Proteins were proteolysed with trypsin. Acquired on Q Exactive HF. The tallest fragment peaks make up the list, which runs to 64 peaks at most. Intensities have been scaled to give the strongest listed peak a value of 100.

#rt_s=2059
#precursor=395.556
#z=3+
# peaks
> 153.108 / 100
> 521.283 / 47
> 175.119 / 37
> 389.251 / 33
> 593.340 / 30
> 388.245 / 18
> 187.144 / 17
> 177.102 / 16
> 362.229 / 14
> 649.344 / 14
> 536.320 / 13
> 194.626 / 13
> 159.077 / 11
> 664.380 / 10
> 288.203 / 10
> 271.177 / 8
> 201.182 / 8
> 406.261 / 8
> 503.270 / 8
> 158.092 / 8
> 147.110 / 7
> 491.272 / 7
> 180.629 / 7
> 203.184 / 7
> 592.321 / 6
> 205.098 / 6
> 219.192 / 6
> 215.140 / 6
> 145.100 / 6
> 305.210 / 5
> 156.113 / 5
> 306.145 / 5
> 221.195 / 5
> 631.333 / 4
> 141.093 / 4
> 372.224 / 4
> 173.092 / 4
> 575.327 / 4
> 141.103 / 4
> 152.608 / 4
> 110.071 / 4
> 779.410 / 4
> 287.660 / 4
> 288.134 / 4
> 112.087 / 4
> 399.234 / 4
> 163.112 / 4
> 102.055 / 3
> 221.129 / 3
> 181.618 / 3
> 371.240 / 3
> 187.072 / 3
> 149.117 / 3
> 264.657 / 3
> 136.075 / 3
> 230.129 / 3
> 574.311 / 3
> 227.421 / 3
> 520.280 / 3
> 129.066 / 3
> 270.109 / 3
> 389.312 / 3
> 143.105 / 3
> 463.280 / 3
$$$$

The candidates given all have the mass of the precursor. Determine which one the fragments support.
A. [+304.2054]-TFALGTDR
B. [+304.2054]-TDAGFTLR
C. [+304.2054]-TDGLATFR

B
b and y ions matched to peaks: 3 for A, 11 for B and 5 for C.

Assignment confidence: near certain
Annotation: [(521.283, "b2"), (175.119, "y1"), (389.251, "y3"), (593.340, "y5"), (187.144, "int TL-28"), (177.102, "int GF-28"), (649.344, "b4"), (536.320, "y4"), (159.077, "int DA-28"), (664.380, "y6"), (288.203, "y2"), (271.177, "y2-17"), (406.261, "b1"), (503.270, "b2-18"), (158.092, "y1-17"), (592.321, "b3"), (205.098, "int GF"), (215.140, "int TL"), (305.210, "cleaved tag"), (306.145, "int GFT"), (631.333, "b4-18"), (372.224, "y3-17"), (575.327, "y5-18"), (779.410, "y7"), (288.134, "int GFT-18"), (112.087, "Imm-R-17"), (371.240, "y3-18"), (187.072, "int DA"), (574.311, "b3-18"), (129.066, "int AG")]